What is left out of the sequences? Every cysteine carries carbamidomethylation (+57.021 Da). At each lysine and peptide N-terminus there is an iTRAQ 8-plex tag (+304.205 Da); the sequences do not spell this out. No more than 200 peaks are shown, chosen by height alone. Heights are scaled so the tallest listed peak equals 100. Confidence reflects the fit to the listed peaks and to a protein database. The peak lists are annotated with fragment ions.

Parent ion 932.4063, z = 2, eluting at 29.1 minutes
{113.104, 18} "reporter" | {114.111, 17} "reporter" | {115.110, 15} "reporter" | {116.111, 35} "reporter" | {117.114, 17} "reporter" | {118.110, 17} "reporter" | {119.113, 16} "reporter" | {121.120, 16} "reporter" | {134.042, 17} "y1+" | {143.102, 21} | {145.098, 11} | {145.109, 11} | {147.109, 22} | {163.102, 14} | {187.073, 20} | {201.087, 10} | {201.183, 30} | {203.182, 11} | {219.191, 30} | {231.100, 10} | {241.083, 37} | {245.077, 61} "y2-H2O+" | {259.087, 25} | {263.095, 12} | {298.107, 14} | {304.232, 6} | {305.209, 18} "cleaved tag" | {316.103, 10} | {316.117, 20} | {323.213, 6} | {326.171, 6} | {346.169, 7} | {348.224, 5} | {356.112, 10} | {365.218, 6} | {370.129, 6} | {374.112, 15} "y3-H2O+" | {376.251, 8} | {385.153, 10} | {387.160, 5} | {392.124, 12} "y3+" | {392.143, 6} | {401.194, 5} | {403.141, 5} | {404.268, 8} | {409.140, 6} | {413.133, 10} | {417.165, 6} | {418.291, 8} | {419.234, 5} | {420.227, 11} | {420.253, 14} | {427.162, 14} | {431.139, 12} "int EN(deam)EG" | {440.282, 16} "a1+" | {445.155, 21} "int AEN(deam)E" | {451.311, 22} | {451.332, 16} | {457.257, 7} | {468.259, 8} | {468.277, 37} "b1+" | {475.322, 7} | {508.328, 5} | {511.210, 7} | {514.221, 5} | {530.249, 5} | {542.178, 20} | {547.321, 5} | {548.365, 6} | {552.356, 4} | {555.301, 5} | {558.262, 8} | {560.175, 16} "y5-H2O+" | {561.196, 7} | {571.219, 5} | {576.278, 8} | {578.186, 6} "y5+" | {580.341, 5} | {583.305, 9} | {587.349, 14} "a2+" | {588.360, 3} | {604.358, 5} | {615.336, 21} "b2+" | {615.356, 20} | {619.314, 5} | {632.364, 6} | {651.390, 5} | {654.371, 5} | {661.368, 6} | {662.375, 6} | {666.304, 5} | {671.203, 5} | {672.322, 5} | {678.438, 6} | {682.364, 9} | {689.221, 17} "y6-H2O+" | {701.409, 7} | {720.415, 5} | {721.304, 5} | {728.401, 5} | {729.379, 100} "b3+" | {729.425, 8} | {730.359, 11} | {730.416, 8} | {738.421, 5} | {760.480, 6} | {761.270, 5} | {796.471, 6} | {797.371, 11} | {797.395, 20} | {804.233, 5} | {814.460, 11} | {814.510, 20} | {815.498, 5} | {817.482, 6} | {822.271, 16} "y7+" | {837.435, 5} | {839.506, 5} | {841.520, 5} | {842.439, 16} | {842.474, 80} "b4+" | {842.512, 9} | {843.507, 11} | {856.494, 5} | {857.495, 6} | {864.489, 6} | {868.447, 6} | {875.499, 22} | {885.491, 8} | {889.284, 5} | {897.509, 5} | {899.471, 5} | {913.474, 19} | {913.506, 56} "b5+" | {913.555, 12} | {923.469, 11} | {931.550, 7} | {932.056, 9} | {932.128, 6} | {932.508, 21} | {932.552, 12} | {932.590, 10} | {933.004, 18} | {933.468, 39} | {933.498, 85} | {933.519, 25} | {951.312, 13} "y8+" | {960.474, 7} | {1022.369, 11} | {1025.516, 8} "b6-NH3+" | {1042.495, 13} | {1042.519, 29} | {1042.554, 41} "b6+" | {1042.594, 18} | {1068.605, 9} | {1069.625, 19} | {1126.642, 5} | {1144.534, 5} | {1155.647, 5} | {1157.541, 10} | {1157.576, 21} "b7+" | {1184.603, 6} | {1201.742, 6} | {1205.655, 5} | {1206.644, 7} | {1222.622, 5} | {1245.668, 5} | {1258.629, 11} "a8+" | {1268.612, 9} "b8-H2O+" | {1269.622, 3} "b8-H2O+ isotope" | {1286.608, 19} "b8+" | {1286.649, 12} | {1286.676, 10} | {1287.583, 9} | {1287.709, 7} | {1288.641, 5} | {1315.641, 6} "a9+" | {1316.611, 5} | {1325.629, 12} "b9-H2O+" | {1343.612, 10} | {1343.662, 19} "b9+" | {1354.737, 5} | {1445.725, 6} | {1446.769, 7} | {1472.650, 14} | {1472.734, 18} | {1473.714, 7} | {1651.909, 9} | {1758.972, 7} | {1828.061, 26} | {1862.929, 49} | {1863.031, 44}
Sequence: YFNIAEN(deam)EGEEED
Confidence: near certain
Other contenders: none
Precursor mass error: -1.1 ppm | Bond coverage: 11 of 12 | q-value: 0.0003 | Taxon: Arachis hypogaea | Observed mass: 1862.798 Da | Stretches of unproven order: none

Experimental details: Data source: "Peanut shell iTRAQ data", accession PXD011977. The analysed material came from Arachis hypogaea. Conditions of this sample: run type: fraction series; material: shell; extract: high-pH reversed-phase peptide fraction; itraq channels: mixed treatment conditions. Enzyme used for proteolysis: trypsin. Measured on TripleTOF 5600.